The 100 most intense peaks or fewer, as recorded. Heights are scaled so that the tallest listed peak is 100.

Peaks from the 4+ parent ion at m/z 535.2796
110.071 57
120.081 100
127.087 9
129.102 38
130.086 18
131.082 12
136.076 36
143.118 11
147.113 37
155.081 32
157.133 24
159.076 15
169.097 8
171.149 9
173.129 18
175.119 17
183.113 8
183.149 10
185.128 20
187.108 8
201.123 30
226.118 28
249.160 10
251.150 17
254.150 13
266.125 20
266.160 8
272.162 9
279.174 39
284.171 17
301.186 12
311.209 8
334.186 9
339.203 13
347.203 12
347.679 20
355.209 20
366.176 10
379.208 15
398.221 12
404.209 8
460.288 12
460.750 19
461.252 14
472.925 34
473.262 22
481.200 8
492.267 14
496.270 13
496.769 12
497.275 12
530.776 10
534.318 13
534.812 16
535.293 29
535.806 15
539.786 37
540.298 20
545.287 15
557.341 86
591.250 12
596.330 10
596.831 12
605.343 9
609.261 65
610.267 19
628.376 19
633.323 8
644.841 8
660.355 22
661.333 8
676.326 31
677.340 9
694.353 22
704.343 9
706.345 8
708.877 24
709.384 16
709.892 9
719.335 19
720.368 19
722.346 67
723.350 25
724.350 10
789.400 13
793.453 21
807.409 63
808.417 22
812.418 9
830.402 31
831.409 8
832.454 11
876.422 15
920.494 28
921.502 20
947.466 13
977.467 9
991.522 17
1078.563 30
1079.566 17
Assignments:
* 175.119 = y1 +R
* 876.422 = y8
* 947.466 = y9 +A
* 530.776 = y10++ +L
* 1078.563 = b9
* 539.786 = b9++
* 596.330 = b10++ +L
* 120.081 = imm. F
* 136.076 = imm. Y
* 596.831 = b10++ M+1
* 1079.566 = b9 M+1
Candidates:
1. QYLARFLEGLALDM(+15.99)GTAPR, probability 0.45
Neutral mass: 2137.089 Da
Probably co-isolated: LHFFMPGFAPLTAR (3+), giving b2 251.150, y3 347.203, b3 398.221, y4 460.288, b4 545.287, y5 557.341, y6 628.376, b5 676.326, b7 830.402, b8 977.467

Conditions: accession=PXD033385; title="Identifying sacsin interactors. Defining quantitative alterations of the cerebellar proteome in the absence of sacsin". Organisms in this study: Homo sapiens and Mus musculus. Sample conditions: strain: C57BL/6; material: cerebellum; genotype: Sacs knockout; extract: whole tissue lysate (8 M urea); method: Orbitrap Exploris 480. Digestion enzyme: trypsin. Frag. method: HCD.